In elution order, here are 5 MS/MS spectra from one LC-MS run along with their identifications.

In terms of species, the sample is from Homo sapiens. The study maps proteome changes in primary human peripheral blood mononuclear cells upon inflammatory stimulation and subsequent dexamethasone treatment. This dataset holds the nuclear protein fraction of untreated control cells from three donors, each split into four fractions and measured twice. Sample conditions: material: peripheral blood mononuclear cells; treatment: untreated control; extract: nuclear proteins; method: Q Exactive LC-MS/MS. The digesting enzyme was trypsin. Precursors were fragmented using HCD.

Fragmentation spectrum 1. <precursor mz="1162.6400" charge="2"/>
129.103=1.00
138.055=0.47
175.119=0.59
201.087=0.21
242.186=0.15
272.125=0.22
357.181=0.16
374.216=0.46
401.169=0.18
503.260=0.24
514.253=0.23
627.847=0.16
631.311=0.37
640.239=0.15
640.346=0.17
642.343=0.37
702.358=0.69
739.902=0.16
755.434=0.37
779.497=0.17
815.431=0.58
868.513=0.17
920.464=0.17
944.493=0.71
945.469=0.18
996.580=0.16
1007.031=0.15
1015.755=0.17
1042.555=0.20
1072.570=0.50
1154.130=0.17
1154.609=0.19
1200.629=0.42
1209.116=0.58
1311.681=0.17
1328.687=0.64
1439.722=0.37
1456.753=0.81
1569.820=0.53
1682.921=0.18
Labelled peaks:
y1	175.119
y3	374.216
y4	503.260
y5	631.311
y6	702.358
y7	815.431
y8	944.493
y9	1072.570
y10	1200.629
y11	1328.687
y12	1456.753
y13	1569.820
y14	1682.921
b2	242.186
b6	642.343
b7	755.434
b8	868.513
b9	996.580
y3-NH3	357.181
y11-NH3	1311.681
y12-NH3	1439.722
precursor-NH3++	1154.130
AE internal	201.087
AEA internal	272.125
AEAE internal	401.169
Best candidate: LKAEAELLQQQKELAQEQAR
Probability: 90%
Could also be: -
Elemental formula: C99H170N30O34
Cleavages seen: 14 of 19

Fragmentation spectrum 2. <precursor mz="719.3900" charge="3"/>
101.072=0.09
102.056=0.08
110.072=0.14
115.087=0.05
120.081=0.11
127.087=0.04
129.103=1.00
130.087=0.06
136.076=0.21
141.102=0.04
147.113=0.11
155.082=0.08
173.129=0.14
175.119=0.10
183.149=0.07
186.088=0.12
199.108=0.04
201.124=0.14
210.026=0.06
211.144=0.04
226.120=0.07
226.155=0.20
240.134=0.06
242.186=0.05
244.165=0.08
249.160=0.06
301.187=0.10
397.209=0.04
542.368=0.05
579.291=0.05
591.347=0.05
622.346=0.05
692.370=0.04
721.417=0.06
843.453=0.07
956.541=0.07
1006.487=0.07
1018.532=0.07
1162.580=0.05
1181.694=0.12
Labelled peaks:
y1	147.113
y2	244.165
y3	301.187
y5	542.368
y8	843.453
y9	956.541
y11	1181.694
y11++	591.347
b2	242.186
y1-H2O	129.103
y1-NH3	130.087
y2-H2O	226.155
b3-H2O++	141.102
b4-NH3	397.209
b4-NH3++	199.108
imm E	102.056
Best candidate: IKGDM(+15.99)DISVPKLEGDLKGPK
Probability: 90%
Could also be: -
Elemental formula: C94H162N24O31S
Cleavages seen: 8 of 19

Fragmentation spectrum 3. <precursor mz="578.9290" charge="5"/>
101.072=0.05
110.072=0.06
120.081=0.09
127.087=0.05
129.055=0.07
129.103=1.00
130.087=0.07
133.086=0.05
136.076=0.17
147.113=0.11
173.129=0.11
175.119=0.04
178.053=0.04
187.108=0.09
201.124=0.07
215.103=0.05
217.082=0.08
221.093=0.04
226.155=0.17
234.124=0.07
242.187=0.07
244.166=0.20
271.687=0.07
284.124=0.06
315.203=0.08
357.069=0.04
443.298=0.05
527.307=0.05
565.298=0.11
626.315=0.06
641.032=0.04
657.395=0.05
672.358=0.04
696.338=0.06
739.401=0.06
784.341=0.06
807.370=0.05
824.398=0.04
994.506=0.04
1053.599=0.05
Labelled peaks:
y1	147.113
y2	244.166
y3	315.203
y4	443.298
y5++	271.687
y6	657.395
y10	1053.599
y10++	527.307
b2	242.187
b6	672.358
y1-H2O	129.103
y1-NH3	130.087
y2-H2O	226.155
GPE internal	284.124
PKVEGD internal	626.315
Best candidate: LKTDVDVSLPKVEGDLKGPEIDVKAPK
Probability: 90%
Could also be: -
Elemental formula: C129H220N32O42
Cleavages seen: 9 of 26

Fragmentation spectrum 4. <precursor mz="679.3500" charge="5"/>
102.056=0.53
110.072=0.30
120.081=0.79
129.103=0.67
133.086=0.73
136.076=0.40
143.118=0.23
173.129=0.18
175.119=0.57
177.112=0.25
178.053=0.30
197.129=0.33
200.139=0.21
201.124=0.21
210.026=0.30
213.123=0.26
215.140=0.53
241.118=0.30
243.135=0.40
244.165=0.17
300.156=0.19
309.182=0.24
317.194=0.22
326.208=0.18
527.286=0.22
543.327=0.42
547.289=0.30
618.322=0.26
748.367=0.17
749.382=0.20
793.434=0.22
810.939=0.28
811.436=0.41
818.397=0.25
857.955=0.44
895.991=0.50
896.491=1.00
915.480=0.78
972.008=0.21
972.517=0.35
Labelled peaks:
y1	175.119
y3	317.194
y5	547.289
y6	618.322
y8	818.397
y14++	793.434
y15++	857.955
y16++	915.480
y17++	972.008
b2	243.135
a2	215.140
imm E	102.056
imm H	110.072
y17++ isotope	972.517
Best candidate: LQ(+0.98)LEETDHQKNLLDEELQRLKAEATEAAR
Probability: 90%
Could also be: -
Elemental formula: C143H238N42O53
Cleavages seen: 10 of 28

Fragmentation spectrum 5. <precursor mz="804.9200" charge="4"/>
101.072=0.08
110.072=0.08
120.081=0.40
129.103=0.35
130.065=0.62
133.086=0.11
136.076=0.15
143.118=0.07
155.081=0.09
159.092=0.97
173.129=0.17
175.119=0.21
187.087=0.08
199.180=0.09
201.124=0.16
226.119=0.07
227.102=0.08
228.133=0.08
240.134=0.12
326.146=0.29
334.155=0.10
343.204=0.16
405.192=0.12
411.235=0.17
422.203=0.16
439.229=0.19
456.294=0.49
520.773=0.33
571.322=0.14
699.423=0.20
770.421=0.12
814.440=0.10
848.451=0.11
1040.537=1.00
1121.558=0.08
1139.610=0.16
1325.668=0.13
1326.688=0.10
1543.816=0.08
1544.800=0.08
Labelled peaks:
y1	175.119
y4	456.294
y5	571.322
y6	699.423
y7	814.440
y9	1040.537
y9++	520.773
y10	1139.610
b2	201.124
b8	848.451
b10	1121.558
b3-H2O	240.134
a2	173.129
PG internal	155.081
PE internal	227.102
NI internal	228.133
PGGN internal	326.146
FW internal	334.155
AFW internal	405.192
PGGNI internal	439.229
imm F	120.081
imm W	159.092
Best candidate: ISGIKDFSWSPGGNIIAFWVPEDKDIPAR at M+1
Probability: 90%
Could also be: -
Elemental formula: C150H223N37O42
Cleavages seen: 10 of 28